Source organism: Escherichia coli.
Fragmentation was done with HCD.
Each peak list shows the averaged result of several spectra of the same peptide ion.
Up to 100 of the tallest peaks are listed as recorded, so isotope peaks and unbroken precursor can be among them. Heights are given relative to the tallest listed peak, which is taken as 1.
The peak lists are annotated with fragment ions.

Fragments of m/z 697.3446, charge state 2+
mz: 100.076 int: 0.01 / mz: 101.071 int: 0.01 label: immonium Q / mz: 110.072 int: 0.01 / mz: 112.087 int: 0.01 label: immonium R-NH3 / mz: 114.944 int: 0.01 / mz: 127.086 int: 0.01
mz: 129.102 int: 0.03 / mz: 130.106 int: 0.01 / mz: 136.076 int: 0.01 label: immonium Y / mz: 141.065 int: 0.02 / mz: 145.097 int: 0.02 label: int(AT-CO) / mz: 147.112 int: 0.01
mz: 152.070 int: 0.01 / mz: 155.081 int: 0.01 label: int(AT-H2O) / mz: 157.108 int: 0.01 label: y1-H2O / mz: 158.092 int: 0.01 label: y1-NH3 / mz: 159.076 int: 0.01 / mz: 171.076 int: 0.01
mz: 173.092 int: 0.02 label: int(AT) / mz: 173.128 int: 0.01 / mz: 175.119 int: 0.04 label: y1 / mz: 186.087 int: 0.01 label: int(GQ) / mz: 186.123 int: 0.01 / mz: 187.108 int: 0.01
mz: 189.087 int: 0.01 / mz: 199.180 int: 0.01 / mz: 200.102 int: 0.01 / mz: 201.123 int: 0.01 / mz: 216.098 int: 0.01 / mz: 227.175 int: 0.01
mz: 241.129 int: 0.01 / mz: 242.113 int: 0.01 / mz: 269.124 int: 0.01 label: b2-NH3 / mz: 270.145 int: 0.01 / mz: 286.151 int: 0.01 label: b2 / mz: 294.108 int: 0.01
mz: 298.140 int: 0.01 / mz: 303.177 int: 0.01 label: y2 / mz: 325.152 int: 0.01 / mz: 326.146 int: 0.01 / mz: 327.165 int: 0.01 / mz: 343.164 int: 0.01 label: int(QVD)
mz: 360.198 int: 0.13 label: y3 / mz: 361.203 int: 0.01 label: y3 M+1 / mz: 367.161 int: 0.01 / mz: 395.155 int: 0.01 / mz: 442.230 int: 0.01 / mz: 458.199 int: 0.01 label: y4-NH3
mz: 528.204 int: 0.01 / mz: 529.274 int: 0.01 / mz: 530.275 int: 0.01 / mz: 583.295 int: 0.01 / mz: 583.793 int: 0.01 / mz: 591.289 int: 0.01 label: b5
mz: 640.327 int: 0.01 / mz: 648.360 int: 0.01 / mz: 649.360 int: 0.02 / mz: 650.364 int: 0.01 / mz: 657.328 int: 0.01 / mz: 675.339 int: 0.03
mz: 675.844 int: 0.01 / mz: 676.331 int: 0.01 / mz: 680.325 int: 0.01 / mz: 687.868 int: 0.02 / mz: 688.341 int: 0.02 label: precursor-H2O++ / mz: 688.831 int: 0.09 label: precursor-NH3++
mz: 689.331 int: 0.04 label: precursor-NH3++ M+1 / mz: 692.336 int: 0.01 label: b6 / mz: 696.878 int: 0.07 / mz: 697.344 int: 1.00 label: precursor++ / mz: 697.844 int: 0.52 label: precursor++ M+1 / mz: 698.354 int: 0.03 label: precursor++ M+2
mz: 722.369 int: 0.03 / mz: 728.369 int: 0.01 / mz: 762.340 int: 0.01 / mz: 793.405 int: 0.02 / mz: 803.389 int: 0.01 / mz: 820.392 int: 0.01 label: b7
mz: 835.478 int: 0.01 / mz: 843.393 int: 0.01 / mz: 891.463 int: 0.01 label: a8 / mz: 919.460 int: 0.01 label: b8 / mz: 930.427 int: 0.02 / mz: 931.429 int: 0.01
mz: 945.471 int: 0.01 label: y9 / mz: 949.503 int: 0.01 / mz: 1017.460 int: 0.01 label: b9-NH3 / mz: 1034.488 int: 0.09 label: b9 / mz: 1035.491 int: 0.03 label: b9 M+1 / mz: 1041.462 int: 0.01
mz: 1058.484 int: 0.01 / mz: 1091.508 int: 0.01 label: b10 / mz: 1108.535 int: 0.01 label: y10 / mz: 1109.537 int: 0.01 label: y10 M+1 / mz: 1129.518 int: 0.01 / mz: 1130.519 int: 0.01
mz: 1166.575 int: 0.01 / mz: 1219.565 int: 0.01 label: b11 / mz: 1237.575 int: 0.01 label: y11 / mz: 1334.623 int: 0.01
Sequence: REYAATQVDGQR (confidence 99%)
Share of listed intensity explained: 78%; Bonds covered: 10 of 11; Protein: Isoleucine--tRNA ligase (ileS, P00956); Protein positions: 127-138; Taxon: Escherichia coli; Order not shown by the fragments: none